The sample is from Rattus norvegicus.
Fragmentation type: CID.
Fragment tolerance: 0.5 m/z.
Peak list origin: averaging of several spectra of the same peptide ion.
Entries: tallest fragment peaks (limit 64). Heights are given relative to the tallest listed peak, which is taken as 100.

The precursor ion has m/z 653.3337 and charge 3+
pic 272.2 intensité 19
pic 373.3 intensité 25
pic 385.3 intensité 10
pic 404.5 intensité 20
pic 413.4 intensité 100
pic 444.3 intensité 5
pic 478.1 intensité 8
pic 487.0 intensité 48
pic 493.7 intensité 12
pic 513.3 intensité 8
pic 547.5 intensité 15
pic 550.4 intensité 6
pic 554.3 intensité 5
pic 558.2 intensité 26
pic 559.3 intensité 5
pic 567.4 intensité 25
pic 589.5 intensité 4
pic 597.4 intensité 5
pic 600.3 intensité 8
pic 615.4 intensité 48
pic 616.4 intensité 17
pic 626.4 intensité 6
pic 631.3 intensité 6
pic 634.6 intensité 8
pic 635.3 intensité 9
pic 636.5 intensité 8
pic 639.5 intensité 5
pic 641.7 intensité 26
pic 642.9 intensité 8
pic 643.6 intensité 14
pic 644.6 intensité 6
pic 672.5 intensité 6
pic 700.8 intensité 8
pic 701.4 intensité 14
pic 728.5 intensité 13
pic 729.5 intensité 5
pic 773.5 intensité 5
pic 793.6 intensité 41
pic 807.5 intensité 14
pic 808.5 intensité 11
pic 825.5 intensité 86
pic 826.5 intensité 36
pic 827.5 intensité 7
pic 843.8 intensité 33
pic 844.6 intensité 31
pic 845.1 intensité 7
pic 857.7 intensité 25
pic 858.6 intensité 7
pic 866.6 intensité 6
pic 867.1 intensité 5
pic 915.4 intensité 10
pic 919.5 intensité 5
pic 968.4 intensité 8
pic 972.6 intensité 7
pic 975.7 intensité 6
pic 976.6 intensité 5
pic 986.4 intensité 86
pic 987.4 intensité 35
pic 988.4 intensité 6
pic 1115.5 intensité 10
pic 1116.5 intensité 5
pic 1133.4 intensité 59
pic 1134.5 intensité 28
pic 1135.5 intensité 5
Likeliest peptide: LLETEEEAAFPLGNATPR (prob. 99%)
Modifications: none
Intensity explained: 72%
Protein's organism: Rattus norvegicus
Order not shown by the fragments: E3-A8, P17-R18
Annotated peaks: {"y2": 272.2, "y3": 373.3, "y8^2+": 413.4, "y4": 444.3, "y9^2+": 487.0, "b9^2+": 493.7, "y10-H2O^2+": 513.3, "y5 or y11^2+": 558.2, "b10^2+": 567.4, "y6-H2O": 597.4, "y6": 615.4, "y6 13C": 616.4, "b12^2+": 672.5, "b13^2+": 700.8, "y7": 728.5, "y7 13C": 729.5, "b15^2+": 793.6, "y8-H2O": 807.5, "y8": 825.5, "y8 13C": 826.5, "b16^2+": 843.8, "y16^2+": 866.6, "b8": 915.4, "y9": 972.6, "b9": 986.4, "b9 13C": 987.4, "b10-H2O": 1115.5, "b10-H2O 13C": 1116.5, "b10": 1133.4, "b10 13C": 1134.5}